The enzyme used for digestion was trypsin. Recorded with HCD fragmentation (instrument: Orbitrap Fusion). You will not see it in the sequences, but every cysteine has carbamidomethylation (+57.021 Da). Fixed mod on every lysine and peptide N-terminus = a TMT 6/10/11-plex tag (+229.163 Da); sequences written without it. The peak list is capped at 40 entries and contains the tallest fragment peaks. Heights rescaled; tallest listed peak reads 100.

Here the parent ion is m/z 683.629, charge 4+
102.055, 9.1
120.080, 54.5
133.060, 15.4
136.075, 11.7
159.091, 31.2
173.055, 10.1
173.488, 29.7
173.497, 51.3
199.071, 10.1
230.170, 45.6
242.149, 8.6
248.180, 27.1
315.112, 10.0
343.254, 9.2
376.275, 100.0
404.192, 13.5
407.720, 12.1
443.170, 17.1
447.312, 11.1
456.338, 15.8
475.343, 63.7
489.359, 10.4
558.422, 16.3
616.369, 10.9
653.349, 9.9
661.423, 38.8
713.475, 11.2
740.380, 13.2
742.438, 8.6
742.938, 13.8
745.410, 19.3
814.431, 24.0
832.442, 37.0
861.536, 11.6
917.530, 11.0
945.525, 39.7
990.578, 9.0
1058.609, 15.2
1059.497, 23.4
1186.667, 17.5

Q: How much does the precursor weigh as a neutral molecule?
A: 2730.487 Da, the result of (m/z minus 1.00728) times 4.

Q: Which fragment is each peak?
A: y(1)+ = 376.275 | y(2)+ = 475.343 | y(3)+ = 661.423 | y(5)+ = 861.536 | y(6)+ = 990.578 | b(1)+ = 343.254 | b(2)+ = 456.338 | b(3)+ = 616.369 | b(4)+ = 745.410 | b(5)+ = 832.442 | b(6)+ = 945.525 | b(7)+ = 1058.609 | b(8)+ = 1186.667 | b(5)-H2O+ = 814.431 | a(6)+ = 917.530 | int. LQ = 242.149 | int. PGC = 315.112 | int. QPGC = 443.170 | immonium E = 102.055 | immonium W = 159.091 | intact tag = 230.170

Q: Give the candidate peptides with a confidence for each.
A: LLCESLLQPGCQLESLWVK, probability 0.99

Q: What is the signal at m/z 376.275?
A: m/z 376.275 = y(1)+; the last residue (K), charge 1+.

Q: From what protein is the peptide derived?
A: Ribonuclease inhibitor (RNH1, P10775), residues 298 to 316; the same sequence is also encoded elsewhere (other genes: 14).

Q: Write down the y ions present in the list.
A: y1, y2, y3, y5 and y6.

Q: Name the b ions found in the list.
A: b1, b2, b3, b4, b5, b6, b7 and b8.